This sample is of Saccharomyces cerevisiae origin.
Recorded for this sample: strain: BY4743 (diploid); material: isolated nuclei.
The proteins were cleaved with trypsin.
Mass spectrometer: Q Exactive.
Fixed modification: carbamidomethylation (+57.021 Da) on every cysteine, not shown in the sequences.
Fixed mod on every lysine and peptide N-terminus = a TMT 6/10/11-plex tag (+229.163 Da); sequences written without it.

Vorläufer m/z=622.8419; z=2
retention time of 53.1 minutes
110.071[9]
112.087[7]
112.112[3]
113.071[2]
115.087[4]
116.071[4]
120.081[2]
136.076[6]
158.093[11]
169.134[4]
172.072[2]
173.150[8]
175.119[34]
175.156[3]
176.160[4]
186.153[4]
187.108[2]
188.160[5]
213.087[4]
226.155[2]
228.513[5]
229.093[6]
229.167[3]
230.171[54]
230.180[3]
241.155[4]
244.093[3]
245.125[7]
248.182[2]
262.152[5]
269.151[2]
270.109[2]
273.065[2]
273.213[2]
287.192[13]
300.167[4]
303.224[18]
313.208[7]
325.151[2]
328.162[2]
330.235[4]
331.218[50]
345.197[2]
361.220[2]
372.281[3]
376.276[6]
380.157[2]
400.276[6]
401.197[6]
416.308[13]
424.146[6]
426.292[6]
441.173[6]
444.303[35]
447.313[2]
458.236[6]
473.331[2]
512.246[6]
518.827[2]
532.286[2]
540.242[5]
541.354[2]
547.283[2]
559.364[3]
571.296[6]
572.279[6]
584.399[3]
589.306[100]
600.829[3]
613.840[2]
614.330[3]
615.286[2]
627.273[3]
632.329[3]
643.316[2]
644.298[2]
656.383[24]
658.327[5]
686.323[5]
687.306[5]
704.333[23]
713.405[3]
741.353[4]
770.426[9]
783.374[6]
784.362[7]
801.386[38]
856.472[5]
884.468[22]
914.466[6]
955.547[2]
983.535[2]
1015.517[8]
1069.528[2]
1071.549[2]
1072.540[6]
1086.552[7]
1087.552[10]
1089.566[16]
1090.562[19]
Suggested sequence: TLPN[Deamidated]GGNVSR
ID confidence: 99%
Other candidates: none in contention
Elemental formula: C49[13C]4H90N15[15N]O18
Monoisotopic mass: 1243.6724 Da
Protein match: Nucleolar complex protein 2 (NOC2, P39744)
Organism: Saccharomyces cerevisiae
Neutral mass: 1243.669 Da
Ion assignments:
589.31	y6
230.17	whole tag
331.22	b1
801.39	y8
444.30	b2
175.12	y1
656.38	b4
704.33	y7
884.47	b7
303.22	a1
416.31	a2
158.09	y1-17
770.43	b6
245.13	y2-17
784.36	y8-17
112.09	imm(R-17)
571.30	y6-18
401.20	y8^2+
426.29	b2-18
783.37	y8-18
229.09	GGN internal
572.28	y6-17
458.24	y4-17
914.47	y9
441.17	PN[Deamidated]GGN internal
540.24	PN[Deamidated]GGNV internal
686.32	y7-18
262.15	y2
856.47	a7
687.31	y7-17
213.09	PN[Deamidated] internal
713.41	b5
614.33	precursor-17^2+
361.22	y3
270.11	PN[Deamidated]G internal
172.07	GN internal
187.11	VS internal
955.55	a8
328.16	GGNV internal
613.84	precursor-18^2+
983.54	b8
532.29	y5
541.35	b3